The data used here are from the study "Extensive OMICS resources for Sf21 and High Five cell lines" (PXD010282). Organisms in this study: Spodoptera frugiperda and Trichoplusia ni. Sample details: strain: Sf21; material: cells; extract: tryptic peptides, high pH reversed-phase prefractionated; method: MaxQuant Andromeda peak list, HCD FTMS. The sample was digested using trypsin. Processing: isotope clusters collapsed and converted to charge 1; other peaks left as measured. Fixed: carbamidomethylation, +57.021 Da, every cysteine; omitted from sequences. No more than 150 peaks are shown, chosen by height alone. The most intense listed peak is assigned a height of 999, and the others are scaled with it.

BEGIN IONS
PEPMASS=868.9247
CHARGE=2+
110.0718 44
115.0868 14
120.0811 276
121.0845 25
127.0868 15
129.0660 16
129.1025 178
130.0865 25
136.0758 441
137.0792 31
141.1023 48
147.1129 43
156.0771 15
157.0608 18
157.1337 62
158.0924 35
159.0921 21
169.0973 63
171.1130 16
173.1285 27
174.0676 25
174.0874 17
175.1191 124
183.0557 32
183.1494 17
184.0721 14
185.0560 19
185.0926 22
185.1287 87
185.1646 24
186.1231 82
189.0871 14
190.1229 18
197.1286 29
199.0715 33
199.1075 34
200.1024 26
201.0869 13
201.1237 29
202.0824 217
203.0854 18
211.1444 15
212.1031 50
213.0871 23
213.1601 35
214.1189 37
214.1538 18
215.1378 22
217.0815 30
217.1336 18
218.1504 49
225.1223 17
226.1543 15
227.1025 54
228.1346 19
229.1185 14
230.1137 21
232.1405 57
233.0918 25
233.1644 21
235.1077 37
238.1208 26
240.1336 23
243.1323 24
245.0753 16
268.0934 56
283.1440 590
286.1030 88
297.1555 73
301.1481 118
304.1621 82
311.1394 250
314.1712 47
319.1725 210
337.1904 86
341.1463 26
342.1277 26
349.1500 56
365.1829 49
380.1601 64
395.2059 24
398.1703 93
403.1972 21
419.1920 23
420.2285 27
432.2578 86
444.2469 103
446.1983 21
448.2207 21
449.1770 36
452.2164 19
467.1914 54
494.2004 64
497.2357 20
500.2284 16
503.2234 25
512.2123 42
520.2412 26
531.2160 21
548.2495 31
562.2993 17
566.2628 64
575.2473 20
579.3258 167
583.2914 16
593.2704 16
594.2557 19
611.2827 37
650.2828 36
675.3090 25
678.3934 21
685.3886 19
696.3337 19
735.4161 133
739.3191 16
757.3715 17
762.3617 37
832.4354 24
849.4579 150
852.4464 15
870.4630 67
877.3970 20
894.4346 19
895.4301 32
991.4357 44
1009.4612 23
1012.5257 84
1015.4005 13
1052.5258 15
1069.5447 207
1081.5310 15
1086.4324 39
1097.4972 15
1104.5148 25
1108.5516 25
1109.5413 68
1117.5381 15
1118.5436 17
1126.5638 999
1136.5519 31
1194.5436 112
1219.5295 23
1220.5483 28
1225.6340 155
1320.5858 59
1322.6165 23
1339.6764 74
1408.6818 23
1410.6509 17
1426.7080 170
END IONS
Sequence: YFSNVGGYNGVFISGR
Confidence in the match: 0.99
Formula: C80H113N21O23
Precursor error: +1.7 ppm
Matched intensity: 61%
Bond coverage: 14 of 15
Taxon: Spodoptera frugiperda
Measured neutral mass: 1735.835 Da
Peak annotations: 175.1191 -> y1, 232.1405 -> y2, 319.1725 -> y3, 432.2578 -> y4, 579.3258 -> y5, 678.3934 -> y6, 735.4161 -> y7, 849.4579 -> y8, 1012.5257 -> y9, 1069.5447 -> y10, 1126.5638 -> y11, 1225.6340 -> y12, 1339.6764 -> y13, 1426.7080 -> y14, 311.1394 -> b2, 398.1703 -> b3, 512.2123 -> b4, 611.2827 -> b5, 158.0924 -> y1-17, 562.2993 -> y5-17, 832.4354 -> y8-17, 1052.5258 -> y10-17, 1108.5516 -> y11-18, 1109.5413 -> y11-17, 380.1601 -> b3-18, 494.2004 -> b4-18, 593.2704 -> b5-18, 594.2557 -> b5-17, 283.1440 -> a2, 583.2914 -> a5, 173.1285 -> IS-28 internal, 174.0874 -> SN-28 internal, 184.0721 -> SN-18 internal, 186.1231 -> NV-28 internal, 201.1237 -> IS internal, 202.0824 -> SN internal, 214.1189 -> NV internal, 235.1077 -> FS internal, 301.1481 -> SNV internal, 349.1500 -> FSN internal, 448.2207 -> FSNV internal, 120.0811 -> immonium F, 136.0758 -> immonium Y, 121.0845 -> immonium F isotope, 137.0792 -> immonium Y isotope, 203.0854 -> SN internal isotope